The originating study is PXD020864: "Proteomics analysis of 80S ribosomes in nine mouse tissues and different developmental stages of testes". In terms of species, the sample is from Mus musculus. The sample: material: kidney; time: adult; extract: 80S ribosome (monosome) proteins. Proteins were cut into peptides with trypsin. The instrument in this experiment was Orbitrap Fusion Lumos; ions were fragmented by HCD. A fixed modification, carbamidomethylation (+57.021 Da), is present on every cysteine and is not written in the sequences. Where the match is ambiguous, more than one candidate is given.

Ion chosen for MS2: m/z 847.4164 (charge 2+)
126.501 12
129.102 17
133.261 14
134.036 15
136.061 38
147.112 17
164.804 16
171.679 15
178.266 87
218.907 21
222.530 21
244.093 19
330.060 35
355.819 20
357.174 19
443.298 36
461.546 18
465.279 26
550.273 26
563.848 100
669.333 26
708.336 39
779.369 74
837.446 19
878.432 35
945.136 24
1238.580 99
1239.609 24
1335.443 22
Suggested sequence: LGGEVSCLVAGTKCDK (confidence 90%)
Modified residues: only the fixed ones
Formula: C69H120N20O25S2
Calculated mass: 1692.8175 Da
Precursor mass error: +0.4 ppm
Matched intensity: 40%
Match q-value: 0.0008
Peak annotations: 129.102: y(1)-H2O | 147.112: y(1) | 244.093: internal GGE | 357.174: b(4) | 550.273: y(4) | 669.333: y(12)++ | 708.336: y(6) | 779.369: y(7) | 878.432: y(8) | 1238.580: y(11)